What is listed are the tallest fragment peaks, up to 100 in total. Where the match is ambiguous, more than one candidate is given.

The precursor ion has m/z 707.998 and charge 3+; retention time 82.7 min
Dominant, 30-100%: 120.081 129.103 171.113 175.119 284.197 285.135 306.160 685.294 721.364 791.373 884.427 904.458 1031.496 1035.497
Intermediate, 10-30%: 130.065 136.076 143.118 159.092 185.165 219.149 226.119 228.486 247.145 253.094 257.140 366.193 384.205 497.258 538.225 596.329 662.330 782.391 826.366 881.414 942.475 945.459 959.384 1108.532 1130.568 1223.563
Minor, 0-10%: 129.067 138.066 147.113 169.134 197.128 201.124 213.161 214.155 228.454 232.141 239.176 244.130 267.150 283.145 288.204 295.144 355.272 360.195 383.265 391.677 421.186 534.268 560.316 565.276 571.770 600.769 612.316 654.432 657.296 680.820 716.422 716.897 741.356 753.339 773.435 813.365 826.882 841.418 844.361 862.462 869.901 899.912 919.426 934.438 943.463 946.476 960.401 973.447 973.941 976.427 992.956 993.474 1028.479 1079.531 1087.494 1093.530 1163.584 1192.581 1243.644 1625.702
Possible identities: {"HFVLDECDKMLEQLDMR": 0.99}
Mods: none | Theoretical neutral mass: 2120.9693 Da | Bond coverage: 16 of 16 | From protein: ATP-dependent RNA helicase DDX39A (DDX39A, O00148) | Residues: 191-207 | Observed mass: 2120.972 Da
Ion assignments: 120.081 immonium F, 175.119 y1, 257.140 a2, 285.135 b2, 306.160 y2, 366.193 b3-H2O, 384.205 b3, 421.186 y3, 534.268 y4, 600.769 b10-H2O(2+), 612.316 b5, 657.296 b11-H2O(2+), 662.330 y5, 741.356 b6, 791.373 y6, 813.365 y13(2+), 826.366 b7-H2O, 844.361 b7, 869.901 y14(2+), 899.912 b15-H2O(2+), 904.458 y7, 919.426 y15(2+), 959.384 b8, 992.956 y16(2+), 1035.497 y8, 1087.494 b9, 1163.584 y9, 1625.702 y13
Probable second peptide in the scan: HDLGDFPVFFFGSHDYYWVHQGR [z=4] - 232.141 y2, 253.094 b2, 497.258 y4, 538.225 b5, 596.329 y5, 685.294 b6, 881.414 b8, 1028.479 b9, 1108.532 y8, 1223.563 y9

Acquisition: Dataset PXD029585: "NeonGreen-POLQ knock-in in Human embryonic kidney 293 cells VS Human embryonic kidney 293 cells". The material is from Homo sapiens. Experimental condition: strain: HEK-293T; material: nuclear extract; extract: mNeonGreen-Trap immunoprecipitation. Protease for the digest: trypsin. For these measurements the instrument was Orbitrap Exploris 480 and fragmentation was done by HCD.